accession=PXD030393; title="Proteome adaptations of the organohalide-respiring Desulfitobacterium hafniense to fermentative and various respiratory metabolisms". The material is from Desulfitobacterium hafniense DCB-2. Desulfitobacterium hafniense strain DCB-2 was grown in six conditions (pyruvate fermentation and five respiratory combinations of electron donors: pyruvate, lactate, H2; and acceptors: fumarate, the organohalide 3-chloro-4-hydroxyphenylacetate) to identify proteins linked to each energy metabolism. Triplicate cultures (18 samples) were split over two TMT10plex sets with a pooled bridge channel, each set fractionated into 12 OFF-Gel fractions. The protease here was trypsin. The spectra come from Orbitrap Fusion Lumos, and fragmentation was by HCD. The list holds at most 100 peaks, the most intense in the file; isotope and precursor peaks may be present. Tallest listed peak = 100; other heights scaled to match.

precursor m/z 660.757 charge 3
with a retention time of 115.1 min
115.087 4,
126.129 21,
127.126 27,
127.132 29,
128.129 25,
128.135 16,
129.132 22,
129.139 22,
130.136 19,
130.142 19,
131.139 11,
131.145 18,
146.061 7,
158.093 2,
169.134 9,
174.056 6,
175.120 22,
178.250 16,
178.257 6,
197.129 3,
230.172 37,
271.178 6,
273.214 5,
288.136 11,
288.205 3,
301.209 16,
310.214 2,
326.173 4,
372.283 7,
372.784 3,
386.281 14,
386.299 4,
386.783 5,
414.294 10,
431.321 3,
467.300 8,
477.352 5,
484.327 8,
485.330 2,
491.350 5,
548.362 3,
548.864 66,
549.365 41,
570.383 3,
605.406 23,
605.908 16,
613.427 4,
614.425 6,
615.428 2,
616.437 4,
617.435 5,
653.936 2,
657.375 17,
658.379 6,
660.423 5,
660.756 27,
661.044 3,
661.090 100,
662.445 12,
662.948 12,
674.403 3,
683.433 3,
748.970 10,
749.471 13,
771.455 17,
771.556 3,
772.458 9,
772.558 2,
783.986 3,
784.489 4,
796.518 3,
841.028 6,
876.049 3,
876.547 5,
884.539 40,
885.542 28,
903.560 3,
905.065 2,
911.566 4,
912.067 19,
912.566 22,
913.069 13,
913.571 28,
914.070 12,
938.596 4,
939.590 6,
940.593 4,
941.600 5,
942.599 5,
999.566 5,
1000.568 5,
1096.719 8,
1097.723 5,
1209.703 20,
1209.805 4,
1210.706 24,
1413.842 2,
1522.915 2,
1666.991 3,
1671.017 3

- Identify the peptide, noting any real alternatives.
  (tmt)-AIK(tmt)PLDLPW(kyn)PVLR
Probability: 90%

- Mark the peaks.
  126.129 = reporter; 127.126 = reporter; 127.132 = reporter; 128.129 = reporter; 128.135 = reporter; 129.132 = reporter; 129.139 = reporter; 130.136 = reporter; 130.142 = reporter; 131.139 = reporter; 131.145 = reporter; 158.093 = y1-NH3; 169.134 = internal PV-CO; 175.120 = y1; 197.129 = internal PV; 230.172 = whole tag; 271.178 = y2-NH3; 273.214 = a1; 288.136 = internal PW(kyn); 288.205 = y2; 301.209 = b1; 310.214 = internal PVL; 326.173 = internal PLD; 386.281 = b3(2+); 386.299 = a2; 386.783 = b3(2+) M+1; 414.294 = b2; 467.300 = y4-NH3; 484.327 = y4; 485.330 = y4 M+1; 491.350 = b5(2+); 548.864 = b6(2+); 549.365 = b6(2+) M+1; 605.406 = b7(2+); 605.908 = b7(2+) M+1; 653.936 = b8(2+); 657.375 = y5-NH3; 658.379 = y5-NH3 M+1; 660.756 = parent(3+); 674.403 = y5; 683.433 = internal K(tmt)PLD; 748.970 = b9(2+); 749.471 = b9(2+) M+1; 771.455 = y6; 771.556 = b3; 772.458 = y6 M+1; 772.558 = b3 M+1; 783.986 = y11(2+); 784.489 = y11(2+) M+1; 884.539 = y7; 885.542 = y7 M+1; 999.566 = y8; 1000.568 = y8 M+1; 1096.719 = b6; 1097.723 = b6 M+1; 1209.703 = y10; 1209.805 = b7; 1210.706 = y10 M+1

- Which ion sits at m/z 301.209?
  Ion: b1. m/z: 301.209. Corresponds to the first residue (A), charge 1+.

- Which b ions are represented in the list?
  b1, b2, b3, b5, b6, b7, b8 and b9.

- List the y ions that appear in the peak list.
  y1, y2, y4, y5, y6, y7, y8, y10 and y11.